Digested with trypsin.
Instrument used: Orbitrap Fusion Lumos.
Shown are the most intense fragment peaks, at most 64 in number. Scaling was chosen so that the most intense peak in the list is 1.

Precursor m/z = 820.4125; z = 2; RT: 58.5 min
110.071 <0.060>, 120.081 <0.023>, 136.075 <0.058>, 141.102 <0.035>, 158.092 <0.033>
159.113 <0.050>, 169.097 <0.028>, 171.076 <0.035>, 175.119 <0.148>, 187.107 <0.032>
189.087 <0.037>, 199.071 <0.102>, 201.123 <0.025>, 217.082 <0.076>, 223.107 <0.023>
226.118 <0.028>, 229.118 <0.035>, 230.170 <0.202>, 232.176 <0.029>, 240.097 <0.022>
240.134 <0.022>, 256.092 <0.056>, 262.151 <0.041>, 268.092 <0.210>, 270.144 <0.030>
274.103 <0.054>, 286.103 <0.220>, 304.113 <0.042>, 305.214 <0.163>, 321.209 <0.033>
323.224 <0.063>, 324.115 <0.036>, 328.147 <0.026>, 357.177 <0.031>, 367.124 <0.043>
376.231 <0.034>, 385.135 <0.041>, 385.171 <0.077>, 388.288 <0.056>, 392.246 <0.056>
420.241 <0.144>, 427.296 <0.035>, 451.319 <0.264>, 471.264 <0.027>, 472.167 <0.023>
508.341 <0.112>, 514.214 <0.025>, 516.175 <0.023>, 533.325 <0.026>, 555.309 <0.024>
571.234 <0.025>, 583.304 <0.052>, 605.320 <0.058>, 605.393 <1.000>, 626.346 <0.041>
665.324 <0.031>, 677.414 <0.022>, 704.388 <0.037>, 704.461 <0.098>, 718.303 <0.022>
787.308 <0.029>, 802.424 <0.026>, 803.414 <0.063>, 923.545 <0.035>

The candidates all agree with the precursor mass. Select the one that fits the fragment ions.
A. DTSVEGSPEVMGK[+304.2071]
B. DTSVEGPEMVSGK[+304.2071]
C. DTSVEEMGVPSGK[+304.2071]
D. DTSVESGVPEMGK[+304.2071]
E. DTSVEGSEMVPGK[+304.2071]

The answer is DTSVEGSEMVPGK[+304.2071], option E.

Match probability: 0.99
What each peak is:
m/z 451.319: y1+
m/z 508.341: y2+
m/z 605.393: y3+
m/z 704.461: y4+
m/z 217.082: b2+
m/z 304.113: b3+
m/z 199.071: b2-H2O+
m/z 286.103: b3-H2O+
m/z 385.171: b4-H2O+
m/z 514.214: b5-H2O+
m/z 571.234: b6-H2O+
m/z 787.308: b8-H2O+
m/z 189.087: a2+
m/z 159.113: int SV-CO
m/z 169.097: int SV-H2O
m/z 187.107: int SV
m/z 201.123: int VE-CO
m/z 229.118: int VE
m/z 256.092: int EGS-H2O
m/z 274.103: int EGS
m/z 305.214: tag ion